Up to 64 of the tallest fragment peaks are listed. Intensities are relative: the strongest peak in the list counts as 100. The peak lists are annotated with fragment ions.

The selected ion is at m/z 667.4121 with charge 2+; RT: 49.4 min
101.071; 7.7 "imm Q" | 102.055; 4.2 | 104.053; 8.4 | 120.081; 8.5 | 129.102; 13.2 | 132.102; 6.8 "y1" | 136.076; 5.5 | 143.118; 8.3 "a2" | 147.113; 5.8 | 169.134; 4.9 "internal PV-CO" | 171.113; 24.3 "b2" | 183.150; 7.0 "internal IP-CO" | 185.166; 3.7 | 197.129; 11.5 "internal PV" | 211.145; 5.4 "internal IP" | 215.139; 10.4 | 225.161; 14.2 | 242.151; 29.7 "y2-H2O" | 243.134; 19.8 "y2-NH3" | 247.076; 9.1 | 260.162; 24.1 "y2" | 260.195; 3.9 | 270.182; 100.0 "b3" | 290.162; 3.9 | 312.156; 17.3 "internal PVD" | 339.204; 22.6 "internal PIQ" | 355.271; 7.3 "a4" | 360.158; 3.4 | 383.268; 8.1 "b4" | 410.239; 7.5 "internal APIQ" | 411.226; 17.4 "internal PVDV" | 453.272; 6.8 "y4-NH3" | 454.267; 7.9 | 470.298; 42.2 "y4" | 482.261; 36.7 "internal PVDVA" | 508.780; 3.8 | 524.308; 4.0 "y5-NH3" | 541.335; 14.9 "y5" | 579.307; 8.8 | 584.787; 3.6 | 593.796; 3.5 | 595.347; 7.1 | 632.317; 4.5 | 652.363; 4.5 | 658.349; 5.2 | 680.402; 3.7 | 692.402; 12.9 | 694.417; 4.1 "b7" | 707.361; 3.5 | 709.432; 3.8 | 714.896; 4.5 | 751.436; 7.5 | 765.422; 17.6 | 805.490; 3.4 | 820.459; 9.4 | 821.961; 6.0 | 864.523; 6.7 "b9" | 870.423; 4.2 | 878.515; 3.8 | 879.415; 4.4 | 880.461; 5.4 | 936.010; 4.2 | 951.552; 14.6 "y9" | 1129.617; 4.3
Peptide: GLVIPVDVAPIQI (99%)
Modified residues: none; Theoretical neutral mass: 1332.8017 Da; Error: +6.0 ppm; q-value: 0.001; Source protein: Proline--tRNA ligase (proS, Q6LZD3); Position in protein: 269-281; Peptide ends: one end was not made by the enzyme; Order taken from the database: G1-L2, P5-D7, P10-I11

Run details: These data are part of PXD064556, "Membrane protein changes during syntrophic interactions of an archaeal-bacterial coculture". Species in the dataset: Nitratidesulfovibrio vulgaris str. Hildenborough and Methanococcus maripaludis S2. Conditions of this sample: treatment: monoculture; material: whole cells; medium: CCMA medium, anaerobic, 37 °C; time: stationary phase. The protease here was trypsin. Precursors were fragmented using HCD; instrument: Orbitrap Exploris 480.